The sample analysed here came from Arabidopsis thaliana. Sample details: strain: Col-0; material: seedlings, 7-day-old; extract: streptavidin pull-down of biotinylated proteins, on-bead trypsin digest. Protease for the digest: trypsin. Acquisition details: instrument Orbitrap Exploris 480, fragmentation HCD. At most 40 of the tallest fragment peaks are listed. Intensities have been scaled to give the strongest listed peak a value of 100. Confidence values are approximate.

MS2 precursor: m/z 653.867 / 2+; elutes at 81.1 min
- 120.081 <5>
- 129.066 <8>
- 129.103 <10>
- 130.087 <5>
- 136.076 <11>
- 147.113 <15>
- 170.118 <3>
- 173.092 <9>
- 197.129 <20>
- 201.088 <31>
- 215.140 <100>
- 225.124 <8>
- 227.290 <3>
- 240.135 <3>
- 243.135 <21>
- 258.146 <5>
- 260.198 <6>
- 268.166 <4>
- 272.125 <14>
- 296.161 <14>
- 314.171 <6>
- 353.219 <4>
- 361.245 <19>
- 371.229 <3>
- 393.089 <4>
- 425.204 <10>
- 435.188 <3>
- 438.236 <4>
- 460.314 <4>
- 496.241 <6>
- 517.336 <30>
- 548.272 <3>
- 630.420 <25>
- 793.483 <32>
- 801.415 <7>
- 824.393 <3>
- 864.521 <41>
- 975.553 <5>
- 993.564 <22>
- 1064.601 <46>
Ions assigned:
ion	m/z
y1	147.113
y2	260.198
y3	361.245
y4	460.314
y5	517.336
y6	630.420
y7	793.483
y8	864.521
y9	993.564
y10	1064.601
b2	243.135
b3	314.171
y1-H2O	129.103
y1-NH3	130.087
y9-H2O	975.553
b2-H2O	225.124
b3-H2O	296.161
b4-H2O	425.204
b5-H2O	496.241
a2	215.140
int(AE-CO)	173.092
int(AE)	201.088
int(GVT-H2O)	240.135
int(GVT)	258.146
int(AEA)	272.125
int(LGVT)	371.229
int(AEAY)	435.188
imm Y	136.076
Putative peptide: EIAEAYLGVTIK (prob. 0.99)
Mods: none; Molecular formula: C60H99N13O19; Calculated monoisotopic mass: 1305.7180 Da; Backbone bonds with an ion: 10 of 11; Neutral mass: 1305.719 Da